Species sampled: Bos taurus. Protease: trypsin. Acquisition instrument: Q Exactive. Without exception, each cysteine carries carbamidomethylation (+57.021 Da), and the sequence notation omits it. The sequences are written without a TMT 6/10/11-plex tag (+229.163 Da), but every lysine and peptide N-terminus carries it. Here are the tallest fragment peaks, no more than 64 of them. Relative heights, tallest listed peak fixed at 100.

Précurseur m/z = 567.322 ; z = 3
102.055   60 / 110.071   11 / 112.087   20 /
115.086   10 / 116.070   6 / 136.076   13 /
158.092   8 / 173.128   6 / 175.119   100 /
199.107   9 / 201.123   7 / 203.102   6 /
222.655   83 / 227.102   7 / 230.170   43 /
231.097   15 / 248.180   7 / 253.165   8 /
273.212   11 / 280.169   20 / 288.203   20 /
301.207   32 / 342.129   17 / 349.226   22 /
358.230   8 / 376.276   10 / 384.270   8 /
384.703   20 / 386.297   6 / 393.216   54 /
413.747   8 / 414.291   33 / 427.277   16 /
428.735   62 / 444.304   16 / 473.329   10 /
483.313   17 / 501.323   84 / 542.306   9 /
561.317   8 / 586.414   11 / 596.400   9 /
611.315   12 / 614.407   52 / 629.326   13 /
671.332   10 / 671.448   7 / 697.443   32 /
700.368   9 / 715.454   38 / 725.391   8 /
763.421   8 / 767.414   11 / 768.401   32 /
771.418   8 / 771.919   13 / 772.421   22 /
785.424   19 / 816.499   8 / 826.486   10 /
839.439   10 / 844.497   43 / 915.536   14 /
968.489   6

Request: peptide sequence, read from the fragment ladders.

The precursor, m/z 567.322 with charge state 3+, has neutral mass 1698.944 Da.

From the C-terminus, the y series, with water plus one proton (19.018) as its origin:
y1 175.119: +156.101 = R
y3 444.304: +269.185 = perhaps L/I + R (order unknown)
y? 785.424: +341.120 = a gap of unknown composition
From: last y ion; to: whole peptide (MH+); difference: 914.53 = a gap of unknown composition

In the b series, reading runs from the N-terminus and begins at a proton (1.007):
b1 301.207: +300.200 = A with the terminal +229.16
b2 414.291: +113.084 = L/I
b3 501.323: +87.032 = S
b4 614.407: +113.084 = L/I
b5 715.454: +101.047 = T
b6 844.497: +129.043 = E
b7 915.536: +71.039 = A

Sequence with mass gaps: ALSLTEA<341.120><269.185>R. Any L could be I.

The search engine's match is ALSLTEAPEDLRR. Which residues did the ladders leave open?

PED weighs 341.122, for the gap of 341.120.
LR weighs 269.185, for the gap of 269.185.
The whole peptide comes to 1698.947 Da, against 1698.944 measured.

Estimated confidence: 0.99
Explained peaks:
y1 175.119
b3 501.323
y3++ 222.655
y7++ 428.735
imm(E) 102.055
y6++ 393.216
b4 614.407
tag ion 230.170
b6 844.497
b5 715.454
b2 414.291
b1 301.207
y6-NH3 768.401
b5-H2O 697.443
y6-NH3++ 384.703
y4++ 280.169
imm(R-NH3) 112.087
y6 785.424
int(PED) 342.129
b3-H2O 483.313
y3 444.304
y3-NH3 427.277
int(TE) 231.097
b7 915.536
int(PEDLR) 611.315
y6-H2O 767.414
a1 273.212
a4 586.414
a3 473.329
y7-NH3 839.439
b6-H2O 826.486
b4-H2O 596.400
int(PE-CO) 199.107
y4-NH3 542.306
precursor-H2O+++ 561.317
a6 816.499
b12++ 763.421
y1-NH3 158.092
int(PE) 227.102
int(LS) 201.123
a2 386.297
int(LS-CO) 173.128
int(TE-CO) 203.102